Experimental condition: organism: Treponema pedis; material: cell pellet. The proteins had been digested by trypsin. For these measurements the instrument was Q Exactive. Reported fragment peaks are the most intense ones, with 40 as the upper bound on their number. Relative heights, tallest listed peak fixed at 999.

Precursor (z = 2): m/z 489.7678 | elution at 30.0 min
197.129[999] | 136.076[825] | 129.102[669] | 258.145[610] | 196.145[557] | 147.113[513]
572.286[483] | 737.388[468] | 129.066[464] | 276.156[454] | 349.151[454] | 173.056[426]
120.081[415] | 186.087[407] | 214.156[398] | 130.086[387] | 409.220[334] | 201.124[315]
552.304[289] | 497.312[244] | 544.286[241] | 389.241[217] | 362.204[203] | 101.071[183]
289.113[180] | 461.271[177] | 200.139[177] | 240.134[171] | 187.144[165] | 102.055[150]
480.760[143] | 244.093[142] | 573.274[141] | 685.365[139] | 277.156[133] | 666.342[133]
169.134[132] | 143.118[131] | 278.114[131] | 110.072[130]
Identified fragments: 147.113 [y1]; 276.156 [y2]; 389.241 [y3]; 552.304 [y4]; 666.342 [y5]; 737.388 [y6]; 129.102 [y1-H2O]; 130.086 [y1-NH3]; 258.145 [y2-H2O]; 409.220 [b4-H2O]; 572.286 [b5-H2O]; 573.274 [b5-NH3]; 685.365 [b6-H2O]; 101.071 [a1]; 214.156 [a2]; 480.760 [precursor-H2O++]; 186.087 [internal-AN]; 277.156 [internal-YI]; 278.114 [internal-NY]; 349.151 [internal-ANY]; 102.055 [immonium E]; 136.076 [immonium Y]
Assignment: QIANYIEK (0.99)
Modified residues: none; Calculated monoisotopic mass: 977.5182 Da; Cleavages seen: 6 of 7; Neutral mass: 977.521 Da; Residues whose order the peaks leave open: Q1-I2